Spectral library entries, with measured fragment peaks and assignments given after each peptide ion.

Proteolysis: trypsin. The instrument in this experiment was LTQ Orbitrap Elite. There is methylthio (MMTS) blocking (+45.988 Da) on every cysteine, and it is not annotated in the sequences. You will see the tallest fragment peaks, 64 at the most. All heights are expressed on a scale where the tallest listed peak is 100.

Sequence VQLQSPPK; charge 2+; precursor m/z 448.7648
110.07 Th, 3
120.08 Th, 1
122.02 Th, 1
126.07 Th, 2
130.08 Th, 2 = y1-NH3
136.08 Th, 21
147.11 Th, 5 = y1
169.13 Th, 9
173.13 Th, 5
175.12 Th, 1
195.11 Th, 4
197.13 Th, 8
199.14 Th, 1
201.12 Th, 4
207.11 Th, 5
219.64 Th, 4
226.15 Th, 3
234.14 Th, 7
237.61 Th, 1
244.16 Th, 14 = y2
252.11 Th, 2
263.14 Th, 2
275.18 Th, 1
278.66 Th, 4 = y5²⁺
284.17 Th, 2
296.20 Th, 2
310.16 Th, 8
317.69 Th, 1
332.20 Th, 15
341.22 Th, 27 = b3
347.22 Th, 3
360.19 Th, 6
381.23 Th, 13
390.72 Th, 3 = y7-NH3²⁺
399.23 Th, 35 = y7²⁺
420.26 Th, 5
431.27 Th, 36
438.27 Th, 100
457.25 Th, 4
459.26 Th, 12
526.31 Th, 1
528.32 Th, 3 = a5
551.30 Th, 3
554.30 Th, 3
556.31 Th, 10 = b5
561.33 Th, 7
569.79 Th, 7
581.24 Th, 2
620.32 Th, 7
625.37 Th, 3 = a6
653.37 Th, 4 = b6
662.38 Th, 21
797.46 Th, 29 = y7
Reliability: 85%

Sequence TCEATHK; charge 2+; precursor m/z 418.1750
102.05 Th, 1 = imm. E
110.07 Th, 6 = imm. H
113.07 Th, 2
122.01 Th, 2
130.06 Th, 5
141.07 Th, 3
147.11 Th, 5 = y1
157.04 Th, 3
169.06 Th, 1
171.08 Th, 2
175.05 Th, 36
205.06 Th, 2
211.12 Th, 1 = internal TH-CO
223.06 Th, 81 = a2
233.04 Th, 2 = b2-H2O
239.11 Th, 4 = internal TH
251.05 Th, 29 = b2
257.12 Th, 1
266.16 Th, 8 = y2-H2O
279.05 Th, 4 = internal CE
284.17 Th, 26 = y2
293.15 Th, 2 = y5²⁺
300.12 Th, 3
310.15 Th, 4 = internal ATH
343.65 Th, 8
355.14 Th, 1
359.14 Th, 3 = y6-NH3²⁺
364.15 Th, 8
367.65 Th, 20 = y6²⁺
378.64 Th, 2
380.09 Th, 5 = b3
385.21 Th, 17 = y3
387.65 Th, 7
394.17 Th, 5
396.16 Th, 1
409.17 Th, 7 = parent-H2O²⁺
411.20 Th, 4
421.18 Th, 5
439.20 Th, 12
456.25 Th, 36 = y4
549.28 Th, 5
560.20 Th, 2
567.29 Th, 30 = y5-H2O
570.17 Th, 2
585.30 Th, 100 = y5
588.18 Th, 4
606.20 Th, 3
661.25 Th, 1
686.29 Th, 4
689.24 Th, 1 = b6
698.28 Th, 1
707.25 Th, 2
716.29 Th, 7 = y6-H2O
734.30 Th, 60 = y6
774.29 Th, 1
Reliability: 99%

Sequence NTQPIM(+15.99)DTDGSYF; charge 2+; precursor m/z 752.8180
101.07 Th, 15 = imm. Q
120.08 Th, 17 = imm. F
129.08 Th, 3
136.07 Th, 100 = imm. Y
159.09 Th, 2
166.09 Th, 29 = y1
171.08 Th, 2
183.15 Th, 2
188.10 Th, 5 = a2
198.09 Th, 5 = b2-H2O
205.10 Th, 2
216.10 Th, 10 = b2
223.11 Th, 7 = internal SY-CO
230.11 Th, 2 = internal TQ
233.12 Th, 2
242.08 Th, 3 = internal DGS-H2O
251.10 Th, 5 = internal SY
260.09 Th, 2 = internal DGS
263.07 Th, 3 = internal M(+15.99)D
290.11 Th, 3
312.12 Th, 3
326.14 Th, 14 = b3-H2O
329.15 Th, 46 = y2
339.20 Th, 2 = internal QPI
344.16 Th, 16 = b3
358.18 Th, 17 = internal PIM(+15.99)
441.21 Th, 4 = b4
458.16 Th, 4
473.21 Th, 15 = y4
479.14 Th, 5 = internal M(+15.99)DTD
536.22 Th, 5
554.29 Th, 10 = b5
574.26 Th, 7 = internal PIM(+15.99)DT
684.30 Th, 4 = b6-NH3
689.28 Th, 21 = y6
701.33 Th, 10 = b6
746.30 Th, 7
797.32 Th, 6
815.33 Th, 28
833.33 Th, 13
917.40 Th, 5 = b8
978.39 Th, 6
996.40 Th, 4
1032.43 Th, 4 = b9
1089.45 Th, 5 = b10
1094.48 Th, 4
1123.43 Th, 3
1140.46 Th, 11
1158.47 Th, 28 = b11-H2O
1161.47 Th, 8 = y10
1176.48 Th, 12 = b11
Reliability: 99%